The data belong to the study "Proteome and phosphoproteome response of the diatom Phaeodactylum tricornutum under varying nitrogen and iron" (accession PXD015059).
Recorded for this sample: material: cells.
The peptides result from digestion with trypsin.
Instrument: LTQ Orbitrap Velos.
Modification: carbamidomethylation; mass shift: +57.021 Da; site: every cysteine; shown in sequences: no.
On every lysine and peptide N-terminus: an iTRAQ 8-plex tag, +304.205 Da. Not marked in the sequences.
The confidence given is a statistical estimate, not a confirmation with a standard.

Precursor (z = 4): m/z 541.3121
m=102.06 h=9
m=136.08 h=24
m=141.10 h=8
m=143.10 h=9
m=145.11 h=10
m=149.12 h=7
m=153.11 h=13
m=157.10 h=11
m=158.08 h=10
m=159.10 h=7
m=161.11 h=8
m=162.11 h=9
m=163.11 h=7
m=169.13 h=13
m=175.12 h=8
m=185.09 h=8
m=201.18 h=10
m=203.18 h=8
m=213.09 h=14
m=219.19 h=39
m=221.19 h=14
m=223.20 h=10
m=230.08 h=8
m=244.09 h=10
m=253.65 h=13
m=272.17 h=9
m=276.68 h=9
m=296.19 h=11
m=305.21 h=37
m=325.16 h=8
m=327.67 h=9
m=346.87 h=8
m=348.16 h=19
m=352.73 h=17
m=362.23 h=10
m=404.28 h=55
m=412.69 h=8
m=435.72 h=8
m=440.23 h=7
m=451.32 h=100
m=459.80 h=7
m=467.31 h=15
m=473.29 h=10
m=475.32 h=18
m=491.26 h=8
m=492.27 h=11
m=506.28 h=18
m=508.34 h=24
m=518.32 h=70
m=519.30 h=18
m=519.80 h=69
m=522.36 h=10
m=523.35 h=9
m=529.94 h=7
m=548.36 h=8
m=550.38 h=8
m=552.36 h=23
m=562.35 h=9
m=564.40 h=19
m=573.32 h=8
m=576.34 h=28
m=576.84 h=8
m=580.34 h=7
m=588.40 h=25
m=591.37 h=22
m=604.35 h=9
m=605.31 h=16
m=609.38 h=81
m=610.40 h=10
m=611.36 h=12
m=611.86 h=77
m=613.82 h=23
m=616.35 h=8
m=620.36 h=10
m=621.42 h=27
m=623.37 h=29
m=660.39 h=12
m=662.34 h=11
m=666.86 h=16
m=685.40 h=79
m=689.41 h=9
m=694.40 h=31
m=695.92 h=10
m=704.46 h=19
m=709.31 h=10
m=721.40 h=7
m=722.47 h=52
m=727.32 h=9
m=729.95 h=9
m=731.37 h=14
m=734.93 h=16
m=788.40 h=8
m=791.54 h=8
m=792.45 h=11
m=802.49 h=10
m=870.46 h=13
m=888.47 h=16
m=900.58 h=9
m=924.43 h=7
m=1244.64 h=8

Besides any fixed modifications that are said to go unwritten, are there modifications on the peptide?
No, nothing to report.

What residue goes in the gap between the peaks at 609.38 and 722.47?
Measured gap 113.09 versus residue mass 113.08: a match to leucine or isoleucine (L/I).

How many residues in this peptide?
The peptide is 15 residues long.

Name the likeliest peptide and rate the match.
{"VNPDGTIQDPVLGTK": "99%"}

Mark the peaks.
451.32: y1, 609.38: y3, 518.32: b2, 404.28: b1, 722.47: y4, 305.21: whole tag, 552.36: y2, 591.37: y3-H2O, 704.46: y4-H2O, 352.73: y4-H2O++, 888.47: b6, 870.46: b6-H2O, 296.19: y3-H2O++, 276.68: y2++, 900.58: y6-H2O, 1244.64: b9, 459.80: y6++

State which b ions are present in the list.
b1, b2, b6 and b9.